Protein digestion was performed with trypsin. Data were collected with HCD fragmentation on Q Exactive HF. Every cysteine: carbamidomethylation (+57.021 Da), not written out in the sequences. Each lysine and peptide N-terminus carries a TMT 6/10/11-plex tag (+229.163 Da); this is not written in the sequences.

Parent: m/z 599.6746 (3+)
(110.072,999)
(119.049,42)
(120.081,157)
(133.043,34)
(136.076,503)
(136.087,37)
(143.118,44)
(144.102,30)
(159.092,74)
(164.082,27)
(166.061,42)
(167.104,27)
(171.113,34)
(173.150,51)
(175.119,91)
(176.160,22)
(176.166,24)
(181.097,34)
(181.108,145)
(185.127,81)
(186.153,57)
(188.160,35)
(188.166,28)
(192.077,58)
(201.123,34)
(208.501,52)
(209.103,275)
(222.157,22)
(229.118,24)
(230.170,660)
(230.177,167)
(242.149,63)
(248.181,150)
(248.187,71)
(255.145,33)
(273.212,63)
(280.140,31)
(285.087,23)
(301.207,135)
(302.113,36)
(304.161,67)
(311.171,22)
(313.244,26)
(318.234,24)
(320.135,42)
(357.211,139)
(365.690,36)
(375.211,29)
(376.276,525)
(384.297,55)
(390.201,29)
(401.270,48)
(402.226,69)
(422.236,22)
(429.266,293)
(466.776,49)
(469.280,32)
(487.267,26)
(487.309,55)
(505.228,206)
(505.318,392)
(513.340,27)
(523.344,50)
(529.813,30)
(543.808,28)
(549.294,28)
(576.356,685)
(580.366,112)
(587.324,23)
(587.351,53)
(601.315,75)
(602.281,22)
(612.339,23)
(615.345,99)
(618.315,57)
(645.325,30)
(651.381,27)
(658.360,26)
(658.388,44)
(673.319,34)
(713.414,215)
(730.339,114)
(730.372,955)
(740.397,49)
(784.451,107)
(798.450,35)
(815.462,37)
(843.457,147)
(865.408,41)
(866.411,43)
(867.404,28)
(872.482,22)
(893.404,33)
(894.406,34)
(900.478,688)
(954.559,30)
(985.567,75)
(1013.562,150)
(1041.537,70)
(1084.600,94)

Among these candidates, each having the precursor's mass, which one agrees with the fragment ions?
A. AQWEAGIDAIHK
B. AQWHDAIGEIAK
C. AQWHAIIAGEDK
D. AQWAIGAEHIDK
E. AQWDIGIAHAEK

Chosen: E (AQWDIGIAHAEK). Looking at matched b and y ions, we get 5 for A, 4 for B, 4 for C, 4 for D and 15 for E.

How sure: 0.99
Assigned peaks: {"immonium H": 110.072, "internal IG-CO": 143.118, "immonium W": 159.092, "internal IG": 171.113, "internal AH-CO": 181.108, "internal IA": 185.127, "internal DI-CO": 201.123, "internal AH": 209.103, "internal DI": 229.118, "cleaved tag": 230.170, "internal GIA": 242.149, "a1": 273.212, "internal AHA": 280.140, "b1": 301.207, "internal WD": 302.113, "y4++": 357.211, "y1": 376.276, "a2": 401.270, "b2": 429.266, "y2-H2O": 487.309, "y2": 505.318, "y3": 576.356, "a3": 587.351, "b3": 615.345, "y4": 713.414, "b4": 730.372, "y11-NH3++": 740.397, "y5": 784.451, "a5": 815.462, "b5": 843.457, "a6": 872.482, "b6": 900.478, "y7": 954.559, "a7": 985.567, "b7": 1013.562, "b8": 1084.600}
Likely also present: CDPAGYYCGFK (3+, m/z 599.29): b2 505.228, y2 523.344, y3 580.366, b3 602.281, b4 673.319, b5 730.339, b6 893.404